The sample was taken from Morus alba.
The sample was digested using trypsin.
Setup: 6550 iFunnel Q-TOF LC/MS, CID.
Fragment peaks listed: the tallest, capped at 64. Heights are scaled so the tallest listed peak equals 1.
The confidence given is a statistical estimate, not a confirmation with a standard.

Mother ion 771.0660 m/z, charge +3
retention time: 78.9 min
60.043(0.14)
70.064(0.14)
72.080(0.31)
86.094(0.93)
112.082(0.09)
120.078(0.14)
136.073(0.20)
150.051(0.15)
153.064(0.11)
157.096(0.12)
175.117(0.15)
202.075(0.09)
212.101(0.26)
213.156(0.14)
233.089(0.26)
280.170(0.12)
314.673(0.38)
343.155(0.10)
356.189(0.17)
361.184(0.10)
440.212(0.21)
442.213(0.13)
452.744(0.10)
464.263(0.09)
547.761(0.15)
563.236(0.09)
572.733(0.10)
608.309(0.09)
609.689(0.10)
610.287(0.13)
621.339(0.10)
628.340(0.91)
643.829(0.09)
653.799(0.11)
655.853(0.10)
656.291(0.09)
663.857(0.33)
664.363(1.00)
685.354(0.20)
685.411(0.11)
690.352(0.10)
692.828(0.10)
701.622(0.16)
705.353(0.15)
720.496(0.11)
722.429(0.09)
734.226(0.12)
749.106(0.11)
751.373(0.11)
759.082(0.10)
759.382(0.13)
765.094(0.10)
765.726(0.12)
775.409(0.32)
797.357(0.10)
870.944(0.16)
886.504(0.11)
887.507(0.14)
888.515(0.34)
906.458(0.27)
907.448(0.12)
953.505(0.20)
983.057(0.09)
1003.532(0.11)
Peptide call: KDLYGNIVLSGGSTMFPGIADR
Conf.: 0.90
Chemical formula: C102H163N27O32S | Precursor mass error: +3.6 ppm | Bond coverage: 6 of 21 | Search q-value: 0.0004 | Measured neutral mass: 2310.176 Da | Residues whose order the peaks leave open: K1-G12, S13-T14, P17-I19, A20-D21
Assignments: 86.09 imm. L/I | 628.34 y6 | 314.67 y6++ | 775.41 y7 | 72.08 imm. V | 906.46 y8 | 175.12 y1 | 547.76 y10++ | 70.06 imm. P | 60.04 imm. S | 361.18 y3 | 643.83 b13-H2O++